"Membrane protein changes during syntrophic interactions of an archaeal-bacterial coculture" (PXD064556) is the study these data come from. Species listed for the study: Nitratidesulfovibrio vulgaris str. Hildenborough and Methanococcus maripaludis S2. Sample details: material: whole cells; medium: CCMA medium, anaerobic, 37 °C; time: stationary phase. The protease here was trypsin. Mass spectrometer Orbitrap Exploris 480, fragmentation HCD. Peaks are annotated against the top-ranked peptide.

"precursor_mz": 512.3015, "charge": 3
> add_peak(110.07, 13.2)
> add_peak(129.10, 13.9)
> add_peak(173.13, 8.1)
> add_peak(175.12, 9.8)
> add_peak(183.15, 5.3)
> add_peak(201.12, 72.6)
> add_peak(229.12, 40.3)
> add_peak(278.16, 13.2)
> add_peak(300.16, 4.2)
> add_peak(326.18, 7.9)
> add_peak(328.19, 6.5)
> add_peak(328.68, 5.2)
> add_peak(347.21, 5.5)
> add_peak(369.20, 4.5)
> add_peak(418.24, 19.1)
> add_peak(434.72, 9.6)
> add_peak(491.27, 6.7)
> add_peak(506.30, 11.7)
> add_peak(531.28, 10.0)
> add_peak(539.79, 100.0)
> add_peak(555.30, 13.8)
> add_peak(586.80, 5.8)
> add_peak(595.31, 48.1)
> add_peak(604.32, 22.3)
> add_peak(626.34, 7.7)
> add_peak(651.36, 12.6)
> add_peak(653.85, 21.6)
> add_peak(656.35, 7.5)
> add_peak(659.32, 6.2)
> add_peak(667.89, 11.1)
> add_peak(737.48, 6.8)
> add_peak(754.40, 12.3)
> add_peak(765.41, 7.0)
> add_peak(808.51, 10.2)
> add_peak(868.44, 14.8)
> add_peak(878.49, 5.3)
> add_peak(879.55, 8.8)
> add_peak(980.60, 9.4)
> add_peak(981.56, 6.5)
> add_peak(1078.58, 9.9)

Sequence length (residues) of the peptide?
Its length is 15 residues.

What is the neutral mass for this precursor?
The expression (m/z − 1.00728) × 3 evaluates to 1533.883 Da.

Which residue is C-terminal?
Arginine, written R.

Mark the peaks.
ion	m/z
y1+ +R	175.12
y3+ +AT	347.21
y4+ +A	418.24
y5+ +H	555.30
y5++	278.16
y6+ +T	656.35
y6++	328.68
y13++	667.89
b2+ +SI	201.12
b7+	737.48
b8+ +A	808.51
b9+ +A	879.55
b10+ +T	980.60
a2+	173.13
parent-H2O+++	506.30
immonium H	110.07

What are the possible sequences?
* SIVRPLAAATHAATR (confident, 99%)

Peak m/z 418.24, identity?
The peak at m/z 418.24 comes from y4+, that is, the last 4 residues (AATR), charge 1+.

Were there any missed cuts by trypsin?
No.

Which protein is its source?
Methyl-accepting chemotaxis protein (DVU_0344, Q72F70, Nitratidesulfovibrio vulgaris), residues 268 to 282.

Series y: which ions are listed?
y1, y3, y4, y5, y6 and y13.